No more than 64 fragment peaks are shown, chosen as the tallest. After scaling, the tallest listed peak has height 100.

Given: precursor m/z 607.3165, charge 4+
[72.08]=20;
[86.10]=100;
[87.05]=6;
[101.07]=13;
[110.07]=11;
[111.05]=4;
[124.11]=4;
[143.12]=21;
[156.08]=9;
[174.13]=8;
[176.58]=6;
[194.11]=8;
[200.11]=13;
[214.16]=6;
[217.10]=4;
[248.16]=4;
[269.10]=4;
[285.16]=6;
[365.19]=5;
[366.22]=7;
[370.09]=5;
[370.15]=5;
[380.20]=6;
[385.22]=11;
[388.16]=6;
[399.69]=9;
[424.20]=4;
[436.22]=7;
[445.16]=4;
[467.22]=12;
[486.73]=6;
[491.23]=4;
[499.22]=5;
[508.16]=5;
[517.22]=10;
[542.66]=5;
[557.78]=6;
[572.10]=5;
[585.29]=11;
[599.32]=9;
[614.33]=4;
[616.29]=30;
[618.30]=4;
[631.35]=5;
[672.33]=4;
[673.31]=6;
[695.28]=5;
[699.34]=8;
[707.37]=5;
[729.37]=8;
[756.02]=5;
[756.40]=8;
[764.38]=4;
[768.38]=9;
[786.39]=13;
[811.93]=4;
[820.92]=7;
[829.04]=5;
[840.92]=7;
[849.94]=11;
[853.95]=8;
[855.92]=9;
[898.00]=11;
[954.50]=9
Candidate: HMTFVIGINTNMIQAGLEAHTK
ID confidence: 99%
Molecular formula: C106H172N30O31S2 | Monoisotopic mass: 2425.2246 Da | Error: +5.1 ppm | Explained intensity: 56% | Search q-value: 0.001 | Measured neutral mass: 2425.237 Da | Residues the ladder does not order: H1-M2, N11-I13, Q14-L17, E18-A19, T21-K22
Interpreted peaks: imm L/I = 86.10, b5 = 616.29, imm V = 72.08, imm Q = 101.07, b7 = 786.39, y3 = 385.22, y5 = 585.29, imm H = 110.07, b4 = 517.22, y9 = 954.50, b16-18^2 = 855.92, b7-18 = 768.38, b6 = 729.37, y15^2 = 820.92, y16-17^2 = 840.92, b3-18^2 = 176.58, internal GIN = 285.16, imm N = 87.05, b10^2 = 557.78, b6^2 = 365.19, y13^2 = 707.37, b3 = 370.15, y14^2 = 764.38, y2 = 248.16, b2 = 269.10, y15-18^2 = 811.93

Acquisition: The digesting enzyme was trypsin. Fragmentation was carried out by CID.